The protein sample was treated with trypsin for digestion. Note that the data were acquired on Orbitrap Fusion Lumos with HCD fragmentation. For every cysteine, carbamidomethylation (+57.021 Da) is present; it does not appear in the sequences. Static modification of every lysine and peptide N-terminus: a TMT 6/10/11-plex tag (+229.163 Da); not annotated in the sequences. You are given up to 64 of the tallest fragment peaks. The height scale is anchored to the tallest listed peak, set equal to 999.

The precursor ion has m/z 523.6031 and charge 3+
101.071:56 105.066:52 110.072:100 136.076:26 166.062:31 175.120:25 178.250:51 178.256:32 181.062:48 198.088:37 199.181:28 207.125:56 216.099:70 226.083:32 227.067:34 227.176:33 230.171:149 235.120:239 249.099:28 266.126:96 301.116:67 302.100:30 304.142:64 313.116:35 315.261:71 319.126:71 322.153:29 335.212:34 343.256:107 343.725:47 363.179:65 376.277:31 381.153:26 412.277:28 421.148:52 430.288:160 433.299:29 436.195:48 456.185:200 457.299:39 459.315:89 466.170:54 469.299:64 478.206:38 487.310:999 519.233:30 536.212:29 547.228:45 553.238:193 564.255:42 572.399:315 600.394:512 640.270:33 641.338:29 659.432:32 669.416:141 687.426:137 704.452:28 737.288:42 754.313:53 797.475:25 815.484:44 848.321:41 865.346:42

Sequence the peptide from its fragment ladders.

Precursor: m/z 523.6031; charge: 3+; neutral mass: 1567.787 Da.

In the y series, reading runs from the C-terminus and begins at water plus a proton (19.018):
y? 319.126: +300.108 = a gap, perhaps H + Y, or N + W
y? 456.185: +137.059 = H
y? 553.238: +97.053 = P
y? 640.270: +87.032 = S
y? 754.313: +114.043 = N
Delta mass, final y ion to intact peptide (MH+): 814.48 = residues left unassigned

Stepping through the b ions from the N-terminus, beginning from a proton (1.007):
b1 343.256: +342.249 = L/I with the terminal +229.16
b2 430.288: +87.032 = S
b3 487.310: +57.022 = G
b4 600.394: +113.084 = L/I
b5 687.426: +87.032 = S
b6 815.484: +128.058 = Q

Putting the steps together: LSGLSQNSPH<gap 300.108>. This is not a full sequence. L is written for L/I.

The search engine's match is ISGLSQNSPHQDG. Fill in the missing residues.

The gap of 300.108 is QDG, calculated 300.107.
Calculated mass 1567.779 Da; observed 1567.787 Da.

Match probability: 99%
Identified fragments:
101.07  imm(Q)
110.07  imm(H)
198.09  SQ-H2O internal
207.13  PH-CO internal
216.10  SQ internal
230.17  tag ion
235.12  PH internal
266.13  HQ internal
301.12  y3-H2O
302.10  y3-NH3
304.14  SPH-H2O internal
315.26  a1
319.13  y3
322.15  SPH internal
343.26  b1
363.18  PHQ internal
381.15  HQD internal
412.28  b2-H2O
430.29  b2
436.20  NSPH internal
456.19  y4
459.32  a3
469.30  b3-H2O
478.21  PHQD internal
487.31  b3
536.21  y5-NH3
553.24  y5
572.40  a4
600.39  b4
640.27  y6
659.43  a5
669.42  b5-H2O
687.43  b5
737.29  y7-NH3
754.31  y7
797.48  b6-H2O
815.48  b6
865.35  y8-NH3